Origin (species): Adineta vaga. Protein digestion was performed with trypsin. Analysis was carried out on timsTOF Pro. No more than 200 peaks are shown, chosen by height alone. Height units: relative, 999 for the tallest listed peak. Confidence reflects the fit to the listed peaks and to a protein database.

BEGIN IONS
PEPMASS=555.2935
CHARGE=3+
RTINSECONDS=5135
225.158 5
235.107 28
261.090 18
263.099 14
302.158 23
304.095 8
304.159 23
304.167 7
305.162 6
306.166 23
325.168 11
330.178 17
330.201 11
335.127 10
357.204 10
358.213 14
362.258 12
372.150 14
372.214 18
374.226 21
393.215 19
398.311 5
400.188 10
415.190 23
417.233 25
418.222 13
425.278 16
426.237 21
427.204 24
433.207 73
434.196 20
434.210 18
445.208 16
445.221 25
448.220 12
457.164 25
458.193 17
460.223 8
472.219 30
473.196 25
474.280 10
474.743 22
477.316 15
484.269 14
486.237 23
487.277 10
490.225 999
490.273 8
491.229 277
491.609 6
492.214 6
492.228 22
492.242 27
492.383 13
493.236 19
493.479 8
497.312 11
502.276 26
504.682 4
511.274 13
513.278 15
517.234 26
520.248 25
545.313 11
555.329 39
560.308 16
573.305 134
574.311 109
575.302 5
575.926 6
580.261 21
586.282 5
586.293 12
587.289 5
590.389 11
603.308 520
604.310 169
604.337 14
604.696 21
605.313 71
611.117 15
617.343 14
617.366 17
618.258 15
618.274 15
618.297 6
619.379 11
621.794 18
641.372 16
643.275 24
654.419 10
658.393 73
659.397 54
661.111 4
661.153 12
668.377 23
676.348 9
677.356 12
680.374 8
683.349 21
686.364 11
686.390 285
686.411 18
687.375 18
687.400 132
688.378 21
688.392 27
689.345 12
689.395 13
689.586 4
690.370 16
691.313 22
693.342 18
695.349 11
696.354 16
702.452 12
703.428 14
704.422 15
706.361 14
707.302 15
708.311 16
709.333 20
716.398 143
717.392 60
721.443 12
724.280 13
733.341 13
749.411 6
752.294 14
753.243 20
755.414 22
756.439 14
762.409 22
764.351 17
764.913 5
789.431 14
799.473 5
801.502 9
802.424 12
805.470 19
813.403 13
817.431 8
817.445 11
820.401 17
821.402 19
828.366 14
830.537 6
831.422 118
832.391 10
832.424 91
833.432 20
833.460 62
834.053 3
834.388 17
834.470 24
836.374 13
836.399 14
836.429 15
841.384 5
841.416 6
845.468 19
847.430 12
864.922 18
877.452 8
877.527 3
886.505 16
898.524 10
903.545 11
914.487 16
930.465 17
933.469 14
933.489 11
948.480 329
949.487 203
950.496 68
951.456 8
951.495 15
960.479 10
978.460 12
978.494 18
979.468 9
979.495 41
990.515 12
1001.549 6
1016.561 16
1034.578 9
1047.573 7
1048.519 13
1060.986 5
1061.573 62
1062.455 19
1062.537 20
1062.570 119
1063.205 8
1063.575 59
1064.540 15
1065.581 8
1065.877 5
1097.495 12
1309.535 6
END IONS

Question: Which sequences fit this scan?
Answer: KIMEAIFDLLGEER
Confidence: secure

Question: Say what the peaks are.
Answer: y2+ +ER 304.159 | y3+ +E 433.207 | y4+ +G 490.225 | y5+ +L 603.308 | y5++ 302.158 | y6+ +L 716.398 | y7+ +D 831.422 | y8+ +F 978.494 | b4+ 502.276 | b5+ +A 573.305 | b6+ +I 686.390 | b7+ +F 833.460 | b7++ 417.233 | b8+ +D 948.480 | b8++ 474.743 | b9+ +L 1061.573 | y3-H2O+ 415.190 | y4-H2O+ 472.219 | y4-NH3+ 473.196 | y5-NH3+ 586.282 | y7-H2O+ 813.403 | y8-H2O+ 960.479 | b2-NH3+ 225.158 | b6-H2O+ 668.377 | b8-H2O+ 930.465 | a5+ 545.313 | a6+ 658.393 | internal ME 261.090 | y2+ isotope 305.162 | y3+ isotope 434.210 | y4+ isotope 491.229 | y4+ 2nd isotope 492.228 | y5+ isotope 604.310 | y5+ 2nd isotope 605.313 | a6+ isotope 659.397 | y7+ isotope 832.424 | y7+ 2nd isotope 833.432 | b7+ isotope 834.470 | b8+ isotope 949.487 | b8+ 2nd isotope 950.496 | b8+ 3rd isotope 951.495